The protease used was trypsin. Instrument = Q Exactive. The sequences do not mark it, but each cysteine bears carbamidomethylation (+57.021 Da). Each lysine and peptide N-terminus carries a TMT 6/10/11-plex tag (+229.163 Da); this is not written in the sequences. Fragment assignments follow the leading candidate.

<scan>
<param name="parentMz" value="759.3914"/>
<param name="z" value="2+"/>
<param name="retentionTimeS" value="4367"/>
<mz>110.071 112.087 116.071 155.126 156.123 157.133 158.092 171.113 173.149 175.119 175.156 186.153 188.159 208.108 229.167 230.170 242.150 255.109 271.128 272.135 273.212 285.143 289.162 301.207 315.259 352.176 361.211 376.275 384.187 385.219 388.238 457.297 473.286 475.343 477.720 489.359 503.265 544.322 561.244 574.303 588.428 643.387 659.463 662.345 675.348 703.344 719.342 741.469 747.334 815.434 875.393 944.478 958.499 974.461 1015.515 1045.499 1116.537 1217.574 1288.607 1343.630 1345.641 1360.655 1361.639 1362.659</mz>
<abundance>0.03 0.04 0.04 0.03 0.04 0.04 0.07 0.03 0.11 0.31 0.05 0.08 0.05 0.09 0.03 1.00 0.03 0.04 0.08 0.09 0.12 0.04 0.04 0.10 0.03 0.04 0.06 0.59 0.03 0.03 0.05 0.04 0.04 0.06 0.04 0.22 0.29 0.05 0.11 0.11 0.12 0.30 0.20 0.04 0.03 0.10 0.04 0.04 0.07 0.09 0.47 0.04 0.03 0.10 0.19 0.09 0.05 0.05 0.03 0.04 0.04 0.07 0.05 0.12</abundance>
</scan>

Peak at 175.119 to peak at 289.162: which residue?
Measured gap 114.043 versus residue mass 114.043: a match to asparagine (N).

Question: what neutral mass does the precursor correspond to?
1516.768 Da, from (m/z − 1.00728) × 2.

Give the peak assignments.
175.119 -> y1, 289.162 -> y2, 473.286 -> y4, 544.322 -> y5, 643.387 -> y6, 815.434 -> y8, 944.478 -> y9, 1015.515 -> y10, 1217.574 -> y12, 301.207 -> b1, 388.238 -> b2, 503.265 -> b3, 574.303 -> b4, 703.344 -> b5, 875.393 -> b7, 974.461 -> b8, 1045.499 -> b9, 1116.537 -> b10, 158.092 -> y1-NH3, 272.135 -> y2-NH3, 385.219 -> y3-NH3, 273.212 -> a1, 675.348 -> a5, 171.113 -> internal-VA, 242.150 -> internal-VAA, 112.087 -> imm R-NH3, 230.170 -> cleaved tag

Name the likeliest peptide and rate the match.
ASDAEGDVAALNR, 0.99

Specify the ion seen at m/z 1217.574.
The peak at m/z 1217.574 is the ion y12, which here means the last 12 residues (SDAEGDVAALNR), charge 1+.

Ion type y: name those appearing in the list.
y1, y2, y4, y5, y6, y8, y9, y10 and y12.

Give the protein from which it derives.
Isoform 2 of Tropomyosin alpha-4 chain (TPM4, P67936-2), residues 78 to 90.

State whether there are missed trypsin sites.
No missed sites.